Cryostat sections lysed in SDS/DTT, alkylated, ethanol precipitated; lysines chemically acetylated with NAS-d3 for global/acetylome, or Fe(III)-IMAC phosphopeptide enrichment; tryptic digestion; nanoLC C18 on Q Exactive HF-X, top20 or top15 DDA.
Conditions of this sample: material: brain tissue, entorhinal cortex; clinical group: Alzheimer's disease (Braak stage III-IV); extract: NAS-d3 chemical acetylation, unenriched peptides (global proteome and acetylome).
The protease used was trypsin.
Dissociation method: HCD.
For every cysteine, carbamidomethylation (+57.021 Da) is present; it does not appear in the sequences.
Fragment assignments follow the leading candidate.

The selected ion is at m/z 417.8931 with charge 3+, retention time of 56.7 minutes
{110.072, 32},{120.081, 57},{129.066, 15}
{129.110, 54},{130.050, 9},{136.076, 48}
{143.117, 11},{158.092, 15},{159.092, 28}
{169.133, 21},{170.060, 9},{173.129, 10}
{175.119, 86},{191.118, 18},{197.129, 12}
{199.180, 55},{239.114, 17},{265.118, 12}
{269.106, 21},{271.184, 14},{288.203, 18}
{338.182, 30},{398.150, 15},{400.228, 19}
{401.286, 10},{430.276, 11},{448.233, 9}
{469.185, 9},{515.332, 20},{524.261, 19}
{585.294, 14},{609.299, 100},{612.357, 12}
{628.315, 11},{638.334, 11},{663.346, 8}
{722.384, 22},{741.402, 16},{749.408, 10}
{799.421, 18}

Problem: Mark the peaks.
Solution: immonium H at 110.072, b2 at 129.066, y1-17 at 158.092, y1 at 175.119, b3-18 at 239.114, y3 at 448.233, int(LHLC) at 524.261, y4 at 585.294, y6 at 799.421

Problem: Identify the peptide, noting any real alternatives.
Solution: AGQPVTLHLCR [98%]

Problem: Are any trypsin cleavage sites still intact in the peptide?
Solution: No site was missed.

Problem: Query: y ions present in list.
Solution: y1, y3, y4 and y6.

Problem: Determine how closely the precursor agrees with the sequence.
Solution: A theoretical m/z of 417.8924 puts the error at +1.7 ppm.